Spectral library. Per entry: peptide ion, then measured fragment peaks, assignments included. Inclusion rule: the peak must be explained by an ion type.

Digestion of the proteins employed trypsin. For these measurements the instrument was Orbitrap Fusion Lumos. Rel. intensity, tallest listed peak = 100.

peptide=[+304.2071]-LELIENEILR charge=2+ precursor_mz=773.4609
175.118 64.6 (y1+)
271.176 22.2 (y2-NH3+)
288.202 9.2 (y2+)
305.213 25.1 (tag ion)
355.125 7.3 (ENE-H2O internal)
357.176 10.4 (IEN internal)
373.133 16.6 (ENE internal)
384.260 8.2 (y3-NH3+)
390.303 32.9 (a1+)
401.286 56.9 (y3+)
418.298 65.3 (b1+)
486.220 9.3 (IENE internal)
519.346 9.2 (a2+)
530.326 11.2 (y4+)
547.341 67.3 (b2+)
627.344 16.3 (y5-NH3+)
632.431 7.6 (a3+)
644.371 100.0 (y5+)
660.424 83.8 (b3+)
755.404 11.3 (y6-H2O+)
764.457 15.8 (precursor-H2O++)
764.950 21.5 (precursor-NH3++)
886.496 35.2 (y7+)
902.550 50.6 (b5+)
999.580 81.4 (y8+)
1016.591 21.7 (b6+)
1110.609 8.6 (y9-H2O+)
1117.642 9.8 (a7+)
1128.622 93.9 (y9+)
1145.634 68.6 (b7+)
1258.717 20.1 (b8+)
Conf.: 0.99

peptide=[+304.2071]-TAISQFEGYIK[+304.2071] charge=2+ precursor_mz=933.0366
305.213 24.7 (tag ion)
378.266 7.7 (a1+)
406.262 48.0 (b1+)
449.304 13.4 (a2+)
451.320 100.0 (y1+)
459.288 6.8 (b2-H2O+)
477.299 82.6 (b2+)
562.388 20.3 (a3+)
564.404 46.6 (y2+)
590.382 81.3 (b3+)
659.408 7.3 (b4-H2O+)
677.415 34.0 (b4+)
727.467 16.3 (y3+)
777.478 8.9 (a5+)
784.489 61.9 (y4+)
787.464 13.3 (b5-H2O+)
805.472 47.5 (b5+)
895.513 5.2 (y5-H2O+)
913.528 32.4 (y5+)
924.032 14.6 (precursor-H2O++)
952.538 34.3 (b6+)
1053.592 9.0 (a7+)
1060.593 27.4 (y6+)
1081.585 54.0 (b7+)
1138.609 28.7 (b8+)
1188.655 16.0 (y7+)
1273.677 23.4 (a9+)
1275.687 44.8 (y8+)
1301.672 47.8 (b9+)
1386.759 4.8 (a10+)
1388.770 11.7 (y9+)
1414.749 31.2 (b10+)
1459.806 17.1 (y10+)
Conf.: 0.99

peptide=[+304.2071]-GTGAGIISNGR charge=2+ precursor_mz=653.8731
175.119 16.5 (y1+)
215.114 10.3 (y2-NH3+)
232.141 7.2 (y2+)
305.214 10.0 (tag ion)
329.157 17.5 (y3-NH3+)
346.183 11.2 (y3+)
362.236 20.1 (b1+)
416.189 11.8 (y4-NH3+)
433.215 27.4 (y4+)
463.282 13.1 (b2+)
520.303 8.4 (b3+)
529.271 7.8 (y5-NH3+)
546.299 10.4 (y5+)
591.341 13.8 (b4+)
644.866 41.8 (precursor-H2O++)
648.363 81.0 (b5+)
659.380 8.3 (y6+)
716.402 19.7 (y7+)
733.451 25.4 (a6+)
761.447 100.0 (b6+)
787.439 15.9 (y8+)
844.462 37.2 (y9+)
874.533 34.9 (b7+)
945.510 28.9 (y10+)
961.563 10.8 (b8+)
Conf.: 0.99